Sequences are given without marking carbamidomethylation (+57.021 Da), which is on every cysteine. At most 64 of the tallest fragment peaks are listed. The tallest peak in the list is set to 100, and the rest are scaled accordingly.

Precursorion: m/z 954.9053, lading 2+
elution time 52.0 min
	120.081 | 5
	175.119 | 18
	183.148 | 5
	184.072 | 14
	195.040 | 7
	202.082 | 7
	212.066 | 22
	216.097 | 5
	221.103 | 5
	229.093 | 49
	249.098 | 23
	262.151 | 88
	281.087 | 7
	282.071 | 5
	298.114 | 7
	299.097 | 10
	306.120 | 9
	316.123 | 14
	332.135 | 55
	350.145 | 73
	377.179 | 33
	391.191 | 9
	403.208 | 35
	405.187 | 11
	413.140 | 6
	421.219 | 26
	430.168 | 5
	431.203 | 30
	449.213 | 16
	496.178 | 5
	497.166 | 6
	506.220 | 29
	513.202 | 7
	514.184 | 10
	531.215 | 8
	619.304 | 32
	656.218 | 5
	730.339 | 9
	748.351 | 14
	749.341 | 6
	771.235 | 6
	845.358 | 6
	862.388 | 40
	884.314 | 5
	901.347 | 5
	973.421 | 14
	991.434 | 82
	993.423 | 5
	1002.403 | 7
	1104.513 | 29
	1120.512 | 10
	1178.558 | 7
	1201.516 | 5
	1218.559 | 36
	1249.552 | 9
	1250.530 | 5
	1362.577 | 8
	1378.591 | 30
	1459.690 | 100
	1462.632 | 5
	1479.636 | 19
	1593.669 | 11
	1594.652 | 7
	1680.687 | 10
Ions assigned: y1+ +R 175.119 | y2+ +S 262.151 | y3+ +D 377.179 | y4+ +E 506.220 | y5+ +L 619.304 | y6+ +E 748.351 | y7+ +N 862.388 | y8+ +E 991.434 | y9+ +I 1104.513 | y10+ +N 1218.559 | y11+ +C 1378.591 | y12+ +T 1479.636 | y13+ +N 1593.669 | b2+ +NN 229.093 | b3+ +S 316.123 | b4+ +N 430.168 | b5+ +T 531.215 | y6-H2O+ 730.339 | y7-NH3+ 845.358 | y8-H2O+ 973.421 | b2-NH3+ 212.066 | b3-H2O+ 298.114 | b3-NH3+ 299.097 | b4-NH3+ 413.140 | b5-H2O+ 513.202 | b5-NH3+ 514.184 | b8-NH3+ 901.347 | int(NS-H2O) 184.072 | int(NS) 202.082 | int(NT) 216.097
Assignment: NNSNTCNIENELEDSR (confident)
Molecular formula: C72H117N25O34S | Theoretical neutral mass: 1907.7915 Da | Error: +2.4 ppm | Bond coverage: 14 of 15 | Order not fixed by the main ion series: none

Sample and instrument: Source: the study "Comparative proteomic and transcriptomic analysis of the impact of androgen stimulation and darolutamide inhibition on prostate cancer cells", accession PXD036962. Derived from Homo sapiens. The peptides result from digestion with trypsin. Fragmentation by HCD; spectra measured on Q Exactive Plus.